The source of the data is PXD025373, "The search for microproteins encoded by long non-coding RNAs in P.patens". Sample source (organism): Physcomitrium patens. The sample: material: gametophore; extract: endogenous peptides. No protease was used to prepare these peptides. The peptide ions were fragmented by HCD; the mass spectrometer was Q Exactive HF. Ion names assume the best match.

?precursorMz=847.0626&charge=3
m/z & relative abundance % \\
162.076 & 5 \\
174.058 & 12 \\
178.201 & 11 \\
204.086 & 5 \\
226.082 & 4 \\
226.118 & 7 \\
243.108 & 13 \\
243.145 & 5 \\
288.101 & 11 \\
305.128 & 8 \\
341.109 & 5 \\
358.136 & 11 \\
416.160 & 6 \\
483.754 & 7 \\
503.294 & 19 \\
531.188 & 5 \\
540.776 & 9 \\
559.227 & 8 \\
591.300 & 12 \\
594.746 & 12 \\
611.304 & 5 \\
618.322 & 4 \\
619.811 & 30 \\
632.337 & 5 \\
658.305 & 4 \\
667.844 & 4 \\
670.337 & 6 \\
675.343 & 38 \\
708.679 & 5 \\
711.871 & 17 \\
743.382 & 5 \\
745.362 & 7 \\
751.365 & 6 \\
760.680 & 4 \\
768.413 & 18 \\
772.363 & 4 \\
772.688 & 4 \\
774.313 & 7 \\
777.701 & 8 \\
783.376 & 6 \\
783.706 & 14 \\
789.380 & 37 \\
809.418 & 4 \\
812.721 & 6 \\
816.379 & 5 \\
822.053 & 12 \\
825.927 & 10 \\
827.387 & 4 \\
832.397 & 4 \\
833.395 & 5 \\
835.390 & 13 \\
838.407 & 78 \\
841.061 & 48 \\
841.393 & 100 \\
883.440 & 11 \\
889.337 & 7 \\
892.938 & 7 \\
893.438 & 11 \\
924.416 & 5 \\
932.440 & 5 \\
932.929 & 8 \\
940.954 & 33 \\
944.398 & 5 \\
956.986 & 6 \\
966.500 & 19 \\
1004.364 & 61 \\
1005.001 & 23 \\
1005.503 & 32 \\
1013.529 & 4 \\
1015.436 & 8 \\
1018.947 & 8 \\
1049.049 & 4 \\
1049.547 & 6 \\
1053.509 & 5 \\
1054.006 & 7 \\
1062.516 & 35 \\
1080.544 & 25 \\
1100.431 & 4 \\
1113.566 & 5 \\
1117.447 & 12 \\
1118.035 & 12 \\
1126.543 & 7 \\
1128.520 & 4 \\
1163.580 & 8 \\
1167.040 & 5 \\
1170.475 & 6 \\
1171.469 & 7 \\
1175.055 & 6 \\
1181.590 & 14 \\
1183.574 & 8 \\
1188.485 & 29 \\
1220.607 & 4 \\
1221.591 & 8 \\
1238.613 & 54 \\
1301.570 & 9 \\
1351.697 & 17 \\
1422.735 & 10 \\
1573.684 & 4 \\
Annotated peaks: 503.294 [y5] | 618.322 [y6 +D] | 675.343 [y7 +G] | 838.407 [y8 +Y] | 966.500 [y9 +K] | 483.754 [y9²⁺] | 1080.544 [y10 +N] | 540.776 [y10²⁺] | 1181.590 [y11 +T] | 591.300 [y11²⁺] | 1238.613 [y12 +G] | 619.811 [y12²⁺] | 1351.697 [y13 +L] | 1422.735 [y14 +A] | 711.871 [y14²⁺] | 768.413 [y15²⁺ +I] | 825.927 [y16²⁺ +D] | 883.440 [y17²⁺ +D] | 940.954 [y18²⁺ +D] | 1005.001 [y19²⁺ +K] | 1062.516 [y20²⁺ +D] | 708.679 [y20³⁺] | 1126.543 [y21²⁺ +Q] | 751.365 [y21³⁺] | 1183.574 [y22²⁺ +N] | 789.380 [y22³⁺] | 174.058 [b1 +[+42.0106]-M] | 288.101 [b2 +N] | 416.160 [b3 +Q] | 531.188 [b4 +D] | 774.313 [b6 +KD] | 889.337 [b7 +D] | 1004.364 [b8 +D] | 1117.447 [b9 +I] | 559.227 [b9²⁺] | 1188.485 [b10 +A] | 594.746 [b10²⁺] | 1301.570 [b11 +L] | 1573.684 [b14 +GTN] | 932.929 [b16²⁺ +KY] | 1018.947 [b18²⁺ +GD] | 243.145 [y5-H2O²⁺] | 1163.580 [y11-H2O] | 1220.607 [y12-H2O] | 1221.591 [y12-NH3] | 667.844 [y13-NH3²⁺] | 932.440 [y18-NH3²⁺] | 1053.509 [y20-H2O²⁺] | 1054.006 [y20-NH3²⁺] | 1118.035 [y21-NH3²⁺] | 1175.055 [y22-NH3²⁺] | 1100.431 [b9-NH3] | 1170.475 [b10-H2O] | 1171.469 [b10-NH3] | 924.416 [b16-NH3²⁺] | 841.061 [precursor-H2O³⁺] | 841.393 [precursor-NH3³⁺] | 243.108 [NQ internal] | 358.136 [NQD internal] | 1005.503 [y19²⁺ iso1]
Sequence: [+42.0106]-MNQDKDDDIALGTNKYGDRSALG (almost certain)
Modified residues: acetylation on the N-terminus
Elemental formula: C104H167N31O41S
Calculated monoisotopic mass: 2538.1656 Da
Share of listed intensity explained: 82%
Cleavages seen: 18 of 22
Order not fixed by the main ion series: R19-G23